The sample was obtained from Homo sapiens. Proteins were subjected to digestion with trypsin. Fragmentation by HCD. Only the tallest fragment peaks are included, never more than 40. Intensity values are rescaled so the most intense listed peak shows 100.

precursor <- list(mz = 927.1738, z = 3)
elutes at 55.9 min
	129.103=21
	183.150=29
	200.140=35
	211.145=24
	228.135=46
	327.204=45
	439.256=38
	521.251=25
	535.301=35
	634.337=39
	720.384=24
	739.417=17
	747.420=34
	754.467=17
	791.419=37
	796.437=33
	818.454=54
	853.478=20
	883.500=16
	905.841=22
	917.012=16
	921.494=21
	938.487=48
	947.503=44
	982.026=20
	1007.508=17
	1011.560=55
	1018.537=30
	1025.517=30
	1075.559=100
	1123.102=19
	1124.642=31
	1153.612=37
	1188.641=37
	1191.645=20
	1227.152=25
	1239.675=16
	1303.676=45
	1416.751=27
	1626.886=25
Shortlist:
1. NLVAHGQAFSKPILDLGAEALIM[Oxidation]QAR (confidence 0.99)
Mods: oxidation on M23 | Molecular formula: C123H203N35O36S | Calculated mass: 2778.4851 Da | Precursor error: +5.2 ppm | Explained intensity: 91% | Cleavages seen: 19 of 25 | Protein match: Armadillo repeat-containing protein 6 (ARMC6, Q6NXE6) | Protein's organism: Homo sapiens | Measured neutral mass: 2778.500 Da | Order taken from the database: N1-L2, G6-Q7, P12-I13, M23-R26
Matched peaks: int PI-CO = 183.15, a2 = 200.14, int PI = 211.15, b2 = 228.14, b3 = 327.20, int PILD = 439.26, y4 = 521.25, b5 = 535.30, y5 = 634.34, b7 = 720.38, y6 = 747.42, b8 = 791.42, b15^2 = 796.44, y7 = 818.45, y8-CH4SO = 883.50, precursor-CH4SO^3 = 905.84, b18^2 = 917.01, b9 = 938.49, y8 = 947.50, b10-H2O = 1007.51, y10-CH4SO = 1011.56, y9 = 1018.54, b10 = 1025.52, y10 = 1075.56, y21^2 = 1123.10, y11-CH4SO = 1124.64, b11 = 1153.61, y11 = 1188.64, y22^2 = 1191.65, y23^2 = 1227.15, y12-CH4SO = 1239.68, y12 = 1303.68, y13 = 1416.75, y15 = 1626.89